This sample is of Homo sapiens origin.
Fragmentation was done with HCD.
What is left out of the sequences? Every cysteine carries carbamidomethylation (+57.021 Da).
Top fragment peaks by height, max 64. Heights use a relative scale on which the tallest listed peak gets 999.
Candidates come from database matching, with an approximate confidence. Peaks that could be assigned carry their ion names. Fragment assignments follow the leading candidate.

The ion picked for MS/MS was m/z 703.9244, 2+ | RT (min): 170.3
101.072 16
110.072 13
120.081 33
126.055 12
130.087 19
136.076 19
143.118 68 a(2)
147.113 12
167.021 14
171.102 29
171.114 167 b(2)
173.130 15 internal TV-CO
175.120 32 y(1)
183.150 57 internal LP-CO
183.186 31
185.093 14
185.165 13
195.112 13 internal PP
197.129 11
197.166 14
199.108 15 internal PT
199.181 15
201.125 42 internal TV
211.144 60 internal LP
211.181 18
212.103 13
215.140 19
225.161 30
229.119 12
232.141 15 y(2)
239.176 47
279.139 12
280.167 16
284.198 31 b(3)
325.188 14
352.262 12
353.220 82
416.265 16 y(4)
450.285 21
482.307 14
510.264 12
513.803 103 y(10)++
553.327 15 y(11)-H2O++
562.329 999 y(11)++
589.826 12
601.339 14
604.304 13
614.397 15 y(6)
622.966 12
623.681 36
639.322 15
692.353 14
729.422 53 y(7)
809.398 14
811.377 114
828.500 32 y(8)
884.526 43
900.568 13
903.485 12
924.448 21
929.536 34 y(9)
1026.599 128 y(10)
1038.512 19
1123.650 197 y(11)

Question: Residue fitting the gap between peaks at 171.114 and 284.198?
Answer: It works out to 113.084, which fits leucine or isoleucine (L/I) (residue mass 113.084).

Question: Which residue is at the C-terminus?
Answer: The residue is arginine (R).

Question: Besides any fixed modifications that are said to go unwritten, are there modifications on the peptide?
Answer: No.

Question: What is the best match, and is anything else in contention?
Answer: AVLPPTVDVVALGR (confident, 99%)

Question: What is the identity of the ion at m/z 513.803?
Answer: That peak, m/z 513.803, is y(10)++: the last 10 residues (PTVDVVALGR), charge 2+.